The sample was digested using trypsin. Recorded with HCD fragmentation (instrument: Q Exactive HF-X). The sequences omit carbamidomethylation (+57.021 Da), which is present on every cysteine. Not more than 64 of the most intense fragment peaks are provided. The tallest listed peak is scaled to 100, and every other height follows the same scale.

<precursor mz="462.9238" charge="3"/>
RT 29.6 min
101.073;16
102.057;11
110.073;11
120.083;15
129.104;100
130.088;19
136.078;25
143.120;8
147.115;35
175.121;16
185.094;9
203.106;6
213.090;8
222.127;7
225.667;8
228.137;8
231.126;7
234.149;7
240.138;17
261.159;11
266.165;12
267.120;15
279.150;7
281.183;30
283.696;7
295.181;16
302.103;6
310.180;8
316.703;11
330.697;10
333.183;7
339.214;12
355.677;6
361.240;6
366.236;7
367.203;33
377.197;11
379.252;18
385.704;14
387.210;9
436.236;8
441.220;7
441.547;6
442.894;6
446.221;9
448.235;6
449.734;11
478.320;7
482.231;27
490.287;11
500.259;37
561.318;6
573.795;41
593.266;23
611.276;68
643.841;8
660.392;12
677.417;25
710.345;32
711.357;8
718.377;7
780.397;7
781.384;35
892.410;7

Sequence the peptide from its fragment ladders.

Precursor m/z 462.9238, charge 3+, neutral mass 1385.750 Da.

y ions, from the C-terminus, starting at water plus a proton (19.018):
y1 147.115: +128.097 = K
y2 310.180: +163.065 = Y
y3 367.203: +57.023 = G
y4 482.231: +115.028 = D
y5 611.276: +129.045 = E
y6 710.345: +99.069 = V
y7 781.384: +71.039 = A
Whole peptide (MH+) minus the last y ion: 605.37 = an unresolved gap

b series, N-terminal residue first, counted from a proton (1.007):
b2 266.165: +265.158 = a mass that would fit H + K
b3 379.252: +113.087 = L/I
b4 478.320: +99.068 = V
b6 677.417: +199.097 = a mass that would fit A + Q

Across the two ladders, b 478.320 to the complement of y 781.384: 128.06 = Q

What the steps support is {265.158}LVQAVEDGYK; they leave the rest open. L is written for L/I.

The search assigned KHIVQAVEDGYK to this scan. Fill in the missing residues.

The gap of 265.158 is KH, calculated 265.154.
Its calculated mass is 1385.730 Da, and the precursor gives 1385.750.

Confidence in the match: near certain, 99%
Interpreted peaks: 129.104 (y1-H2O), 611.276 (y5), 147.115 (y1), 781.384 (y7), 367.203 (y3), 710.345 (y6), 482.231 (y4), 136.078 (Y immonium), 677.417 (b6), 593.266 (y5-H2O), 130.088 (y1-NH3), 379.252 (b3), 101.073 (Q immonium), 295.181 (b5-NH3(2+)), 660.392 (b6-NH3), 339.214 (b6(2+)), 266.165 (b2), 110.073 (H immonium), 102.057 (E immonium), 330.697 (b6-NH3(2+)), 446.221 (y8-H2O(2+)), 310.180 (y2), 228.137 (internal VQ), 478.320 (b4), 892.410 (y8-NH3), 355.677 (y6(2+)), 302.103 (internal EDG), 361.240 (b3-H2O)